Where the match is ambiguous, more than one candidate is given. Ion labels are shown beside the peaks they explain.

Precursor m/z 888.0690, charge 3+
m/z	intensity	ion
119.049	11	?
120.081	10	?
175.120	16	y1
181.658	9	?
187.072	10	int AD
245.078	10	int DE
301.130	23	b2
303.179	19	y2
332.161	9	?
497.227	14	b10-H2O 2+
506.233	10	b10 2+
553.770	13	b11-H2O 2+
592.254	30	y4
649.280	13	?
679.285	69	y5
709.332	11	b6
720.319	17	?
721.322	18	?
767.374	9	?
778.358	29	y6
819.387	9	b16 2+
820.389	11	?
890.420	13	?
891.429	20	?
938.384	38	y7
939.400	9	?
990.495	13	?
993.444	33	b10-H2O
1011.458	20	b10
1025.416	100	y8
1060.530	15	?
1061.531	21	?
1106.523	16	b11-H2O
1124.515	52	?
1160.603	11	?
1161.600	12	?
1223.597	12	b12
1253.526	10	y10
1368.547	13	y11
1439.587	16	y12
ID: YHPDPVGTGSIVADEVSC(cam)VSC(cam)EQR, secure, 99%
Modified residues: carbamidomethylation on C18 and carbamidomethylation on C21 | Molecular formula: C110H172N32O41S2 | Precursor error: +2.0 ppm | Intensity explained: 66% | Bonds covered: 13 of 23 | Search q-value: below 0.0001 | From protein: UPF0167 protein Rv2295 (Rv2295, P9WFL7) | Location: 17-40 | Species: Mycobacterium tuberculosis | Measured neutral mass: 2661.185 Da | Order not fixed by the main ion series: Y1-H2, P3-V6, G7-S10, I11-V12, E15-V16, C21-E22
Probably co-isolated: TTFTYVAVAVAGSDDQK (2+, m/z 886.94): 649.28 -> y6, 720.32 -> y7, 890.42 -> y9, 1060.53 -> y11

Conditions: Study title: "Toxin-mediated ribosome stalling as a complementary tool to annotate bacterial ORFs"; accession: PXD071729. The specimen is from Mycobacterium tuberculosis H37Rv. Proteins were digested with trypsin. Acquired on Orbitrap Eclipse.